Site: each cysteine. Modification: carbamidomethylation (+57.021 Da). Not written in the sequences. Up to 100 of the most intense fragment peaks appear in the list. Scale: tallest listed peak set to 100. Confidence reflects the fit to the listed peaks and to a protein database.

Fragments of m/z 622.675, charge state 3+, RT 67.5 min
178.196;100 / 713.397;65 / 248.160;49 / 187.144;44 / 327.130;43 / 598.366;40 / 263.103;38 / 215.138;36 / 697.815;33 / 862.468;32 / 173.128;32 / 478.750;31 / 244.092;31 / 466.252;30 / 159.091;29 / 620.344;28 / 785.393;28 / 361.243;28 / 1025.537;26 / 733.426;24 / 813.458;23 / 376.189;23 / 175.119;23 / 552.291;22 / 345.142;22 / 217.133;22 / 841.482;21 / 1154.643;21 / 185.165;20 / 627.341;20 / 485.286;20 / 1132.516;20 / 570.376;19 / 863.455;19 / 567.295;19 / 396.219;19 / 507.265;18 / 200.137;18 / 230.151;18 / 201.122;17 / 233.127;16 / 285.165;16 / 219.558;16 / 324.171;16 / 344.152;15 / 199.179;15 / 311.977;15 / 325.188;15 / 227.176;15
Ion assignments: 285.165: b2 | 485.286: b4 | 507.265: y4 | 567.295: b9++ | 598.366: b5 | 620.344: y5 | 713.397: b6 | 733.426: y6 | 841.482: b7 | 862.468: y7 | 1025.537: y8
Top candidate: RQTVLDKYELLTQMK 99%
Mods: none; Molecular formula: C82H140N22O25S; Monoisotopic mass: 1865.0081 Da; Intensity explained: 24%; Protein's organism: Homo sapiens; Observed mass: 1865.003 Da; Residues the ladder does not order: R1-Q2, T3-V4, T12-K15

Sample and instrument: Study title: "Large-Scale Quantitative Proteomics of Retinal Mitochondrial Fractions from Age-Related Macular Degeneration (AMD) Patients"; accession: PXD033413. Source species: Homo sapiens. Conditions of this sample: material: retinal pigment epithelium, organelle-enriched fraction; clinical group: no AMD (Minnesota Grading System stage 1). Digestion protease: trypsin. Acquired on Orbitrap Fusion Lumos.